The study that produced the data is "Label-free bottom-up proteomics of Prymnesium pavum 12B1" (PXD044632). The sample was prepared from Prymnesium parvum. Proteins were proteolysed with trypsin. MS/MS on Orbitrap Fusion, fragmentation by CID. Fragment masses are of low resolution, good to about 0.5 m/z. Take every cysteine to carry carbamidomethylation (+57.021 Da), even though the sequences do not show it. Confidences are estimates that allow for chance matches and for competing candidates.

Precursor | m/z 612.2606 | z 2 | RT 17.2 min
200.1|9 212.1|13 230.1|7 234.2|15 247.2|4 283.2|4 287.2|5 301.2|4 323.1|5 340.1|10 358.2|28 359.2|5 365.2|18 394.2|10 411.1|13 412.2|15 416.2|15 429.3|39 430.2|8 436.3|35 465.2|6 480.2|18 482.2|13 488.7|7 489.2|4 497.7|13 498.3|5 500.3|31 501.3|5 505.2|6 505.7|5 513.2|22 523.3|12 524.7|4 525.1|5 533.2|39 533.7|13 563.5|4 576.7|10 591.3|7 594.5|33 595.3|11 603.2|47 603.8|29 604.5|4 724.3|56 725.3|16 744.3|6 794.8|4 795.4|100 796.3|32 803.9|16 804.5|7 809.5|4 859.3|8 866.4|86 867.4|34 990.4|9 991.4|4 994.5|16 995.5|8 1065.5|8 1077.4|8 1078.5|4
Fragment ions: {"234.2": "y2+", "365.2": "y3+", "480.2": "y4+", "724.3": "y6+", "795.4": "y7+", "866.4": "y8+", "994.5": "y9+", "497.7": "y9++", "1065.5": "y10+", "533.2": "y10++", "576.7": "y11++", "230.1": "b3+", "358.2": "b4+", "429.3": "b5+", "500.3": "b6+", "744.3": "b8+", "859.3": "b9+", "990.4": "b10+", "1077.4": "b11+", "591.3": "y5-H2O+", "212.1": "b3-H2O+", "340.1": "b4-H2O+", "411.1": "b5-H2O+", "412.2": "b5-NH3+", "482.2": "b6-H2O+", "603.2": "precursor-H2O++", "359.2": "b4+ iso1", "430.2": "b5+ iso1", "501.3": "b6+ iso1", "725.3": "y6+ iso1", "796.3": "y7+ iso1", "867.4": "y8+ iso1", "991.4": "b10+ iso1", "995.5": "y9+ iso1", "1078.5": "b11+ iso1"}
Possible identities:
- ASAQAADEDMSK	99%
Mods: none
Chemical formula: C47H78N14O22S
Precursor error: -5.7 ppm
Intensity explained: 72%
Backbone bonds with an ion: 10 of 11
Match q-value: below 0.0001
Protein: Uncharacterized protein (AB1Y20_017270, A0AB34JK02)
Position in protein: 549-560
Species: Prymnesium parvum
Neutral mass: 1222.507 Da